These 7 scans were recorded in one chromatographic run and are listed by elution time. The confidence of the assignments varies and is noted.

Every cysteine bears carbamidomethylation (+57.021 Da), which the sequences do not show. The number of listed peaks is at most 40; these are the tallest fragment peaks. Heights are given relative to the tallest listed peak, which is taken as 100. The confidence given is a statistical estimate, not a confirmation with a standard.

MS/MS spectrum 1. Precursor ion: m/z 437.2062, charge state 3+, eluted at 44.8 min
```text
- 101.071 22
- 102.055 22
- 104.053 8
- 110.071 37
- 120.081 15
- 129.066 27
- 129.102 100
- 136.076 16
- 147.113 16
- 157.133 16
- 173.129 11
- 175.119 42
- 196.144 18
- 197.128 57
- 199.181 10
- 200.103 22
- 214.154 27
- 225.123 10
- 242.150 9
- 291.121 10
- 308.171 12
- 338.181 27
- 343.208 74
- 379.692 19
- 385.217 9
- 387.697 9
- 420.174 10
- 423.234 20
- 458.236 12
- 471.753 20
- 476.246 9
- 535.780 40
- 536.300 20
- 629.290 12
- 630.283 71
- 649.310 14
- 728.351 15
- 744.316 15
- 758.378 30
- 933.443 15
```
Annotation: [(102.055, "imm E"), (136.076, "imm Y"), (175.119, "y1"), (338.181, "y2"), (385.217, "b3"), (629.290, "b5"), (744.316, "b6")]
Putative peptide: RLDEDDEVYR - tentative; else RIDEDDEVYR - tentative
The sequence fits with Ile and with Leu.
Likely interfering peptide: QIGAALKGDDPAR, 3+, precursor 437.90. Ions: b2 242.150, y3 343.208, y4 458.236, y6 630.283, y7 758.378

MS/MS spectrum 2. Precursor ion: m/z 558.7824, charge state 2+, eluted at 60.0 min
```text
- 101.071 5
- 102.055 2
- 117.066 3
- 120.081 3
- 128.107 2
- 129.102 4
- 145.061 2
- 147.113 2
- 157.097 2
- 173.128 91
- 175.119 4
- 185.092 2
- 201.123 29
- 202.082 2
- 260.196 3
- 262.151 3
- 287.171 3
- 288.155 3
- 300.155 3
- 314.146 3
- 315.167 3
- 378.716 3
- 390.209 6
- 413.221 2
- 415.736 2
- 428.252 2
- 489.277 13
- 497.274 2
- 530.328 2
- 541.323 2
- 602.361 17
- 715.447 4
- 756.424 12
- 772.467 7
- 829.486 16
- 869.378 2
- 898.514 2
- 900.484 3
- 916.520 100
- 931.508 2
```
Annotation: [(102.055, "a1"), (175.119, "y1"), (378.716, "y6²⁺"), (530.328, "y4"), (756.424, "y6"), (900.484, "y8")]
Putative peptide: ESGSPEELIR - fairly confident
Likely interfering peptide: TVSGGLLVQSR, 2+, precursor 558.82. Ions: b2 201.123, y2 262.151, b3 288.155, y3 390.209, y4 489.277, y5 602.361, y6 715.447, y7 772.467, y8 829.486, y9 916.520

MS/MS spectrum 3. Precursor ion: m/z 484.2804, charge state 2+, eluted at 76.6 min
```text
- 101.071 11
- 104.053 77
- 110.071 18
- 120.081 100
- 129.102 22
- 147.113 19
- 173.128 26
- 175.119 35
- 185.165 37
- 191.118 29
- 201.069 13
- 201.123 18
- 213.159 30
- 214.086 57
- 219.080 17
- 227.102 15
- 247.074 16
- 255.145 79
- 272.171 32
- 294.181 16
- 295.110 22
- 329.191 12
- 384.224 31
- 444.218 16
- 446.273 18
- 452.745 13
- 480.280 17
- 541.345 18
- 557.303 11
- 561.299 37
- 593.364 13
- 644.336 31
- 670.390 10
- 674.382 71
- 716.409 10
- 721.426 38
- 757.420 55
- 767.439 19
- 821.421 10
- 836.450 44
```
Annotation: [(173.128, "a2"), (175.119, "y1"), (201.123, "b2"), (329.191, "y3"), (384.224, "y7²⁺"), (541.345, "y5"), (670.390, "y6"), (767.439, "y7")]
Putative peptide: SLPELVPGR - fairly confident
Likely interfering peptide: MDGAISVFK, 2+, precursor 484.25. Ions: y1 147.113, b2 247.074, y2 294.181, y4 480.280, y5 593.364, y7 721.426, y8 836.450

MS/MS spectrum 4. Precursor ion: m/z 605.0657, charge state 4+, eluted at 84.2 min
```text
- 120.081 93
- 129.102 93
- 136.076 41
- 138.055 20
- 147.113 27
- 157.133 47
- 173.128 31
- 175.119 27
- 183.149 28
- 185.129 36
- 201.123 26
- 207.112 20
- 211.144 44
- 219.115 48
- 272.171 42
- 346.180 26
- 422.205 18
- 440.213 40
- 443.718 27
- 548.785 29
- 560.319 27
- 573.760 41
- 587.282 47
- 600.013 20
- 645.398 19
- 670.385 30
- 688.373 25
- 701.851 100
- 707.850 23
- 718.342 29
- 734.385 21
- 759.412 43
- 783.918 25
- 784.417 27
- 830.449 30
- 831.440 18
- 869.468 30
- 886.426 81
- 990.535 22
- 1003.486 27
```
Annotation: [(120.081, "imm F"), (129.102, "y1-H2O"), (147.113, "y1"), (157.133, "a2"), (185.129, "b2"), (701.851, "y12²⁺"), (1003.486, "b19-NH3²⁺")]
Putative peptide: IAPGDTVTFIPTDKSHNVETFK - tentative
Likely interfering peptide: VKPDASSIALAAQTLGNR, 3+, precursor 604.67. Ions: y1 175.119, y3 346.180, y5 560.319, y6 688.373, y7 759.412, y8 830.449, b9 869.468

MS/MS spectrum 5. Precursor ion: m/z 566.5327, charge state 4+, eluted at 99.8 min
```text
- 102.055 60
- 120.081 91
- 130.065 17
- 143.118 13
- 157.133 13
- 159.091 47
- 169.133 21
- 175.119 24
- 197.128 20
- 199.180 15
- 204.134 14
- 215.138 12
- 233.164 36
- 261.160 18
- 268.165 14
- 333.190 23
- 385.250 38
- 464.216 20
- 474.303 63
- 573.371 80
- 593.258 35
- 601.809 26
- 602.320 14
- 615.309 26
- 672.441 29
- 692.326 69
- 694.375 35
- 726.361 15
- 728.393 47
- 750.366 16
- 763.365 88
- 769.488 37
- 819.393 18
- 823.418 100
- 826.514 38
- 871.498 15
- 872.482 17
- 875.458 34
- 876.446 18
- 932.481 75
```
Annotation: [(102.055, "imm E"), (120.081, "imm F"), (159.091, "imm W"), (175.119, "y1"), (233.164, "a2"), (261.160, "b2"), (601.809, "y10²⁺")]
Putative peptide: FLENLGSWNPMLAKDDEKR - tentative

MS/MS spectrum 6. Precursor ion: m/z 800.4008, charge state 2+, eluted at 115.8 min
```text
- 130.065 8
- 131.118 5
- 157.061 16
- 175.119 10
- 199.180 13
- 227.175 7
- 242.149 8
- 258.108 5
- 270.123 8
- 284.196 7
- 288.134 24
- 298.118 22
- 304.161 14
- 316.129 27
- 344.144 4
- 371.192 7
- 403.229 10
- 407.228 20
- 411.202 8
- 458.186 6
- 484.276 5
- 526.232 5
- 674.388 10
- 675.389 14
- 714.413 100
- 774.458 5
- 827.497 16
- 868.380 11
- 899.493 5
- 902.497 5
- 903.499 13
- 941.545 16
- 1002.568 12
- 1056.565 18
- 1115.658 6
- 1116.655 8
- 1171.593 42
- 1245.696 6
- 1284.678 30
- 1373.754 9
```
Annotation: [(175.119, "y1"), (288.134, "a2"), (298.118, "b2-H2O"), (304.161, "y2"), (316.129, "b2"), (344.144, "int LDD"), (403.229, "y3"), (411.202, "b3-H2O"), (458.186, "int LDDN"), (526.232, "b4-H2O"), (714.413, "y6"), (827.497, "y7"), (868.380, "b7-H2O"), (941.545, "y8"), (1056.565, "y9"), (1171.593, "y10"), (1284.678, "y11")]
Putative peptide: EWLDDNLPTLVER - confident
Likely interfering peptide: LLGAELVEVPAVPYK, 2+, precursor 799.46. Ions: b2 227.175, b3 284.196, y3 407.228, b5 484.276, y6 674.388, y8 902.497

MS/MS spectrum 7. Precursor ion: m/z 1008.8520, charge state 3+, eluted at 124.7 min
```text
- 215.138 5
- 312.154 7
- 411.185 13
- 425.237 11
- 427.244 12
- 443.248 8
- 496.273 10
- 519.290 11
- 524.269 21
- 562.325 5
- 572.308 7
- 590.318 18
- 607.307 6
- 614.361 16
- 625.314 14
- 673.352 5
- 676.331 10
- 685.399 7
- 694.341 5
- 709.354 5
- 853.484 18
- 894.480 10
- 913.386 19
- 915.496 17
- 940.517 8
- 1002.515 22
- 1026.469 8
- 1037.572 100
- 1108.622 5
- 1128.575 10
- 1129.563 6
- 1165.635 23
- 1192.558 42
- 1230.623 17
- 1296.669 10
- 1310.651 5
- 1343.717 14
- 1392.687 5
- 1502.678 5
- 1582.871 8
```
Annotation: [(215.138, "a2"), (312.154, "b3-H2O"), (425.237, "b4-H2O"), (427.244, "y8²⁺"), (443.248, "b4"), (519.290, "y10²⁺"), (562.325, "a5"), (572.308, "b5-H2O"), (590.318, "b5"), (614.361, "y5"), (685.399, "y6"), (853.484, "y8"), (940.517, "y9"), (1037.572, "y10"), (1108.622, "y11"), (1165.635, "y12"), (1296.669, "y13"), (1502.678, "b13")]
Putative peptide: EISLFPMNQQAQDLLMGAPSPAAPTQLR - fairly confident

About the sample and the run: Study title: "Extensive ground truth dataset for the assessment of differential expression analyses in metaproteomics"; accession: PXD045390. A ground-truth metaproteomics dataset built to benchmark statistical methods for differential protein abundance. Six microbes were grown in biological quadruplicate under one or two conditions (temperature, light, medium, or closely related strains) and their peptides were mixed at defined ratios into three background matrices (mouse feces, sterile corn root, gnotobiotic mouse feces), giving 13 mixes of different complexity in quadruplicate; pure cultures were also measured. Proteins were cut into peptides with trypsin. Run on Orbitrap Exploris 480, fragmented with HCD.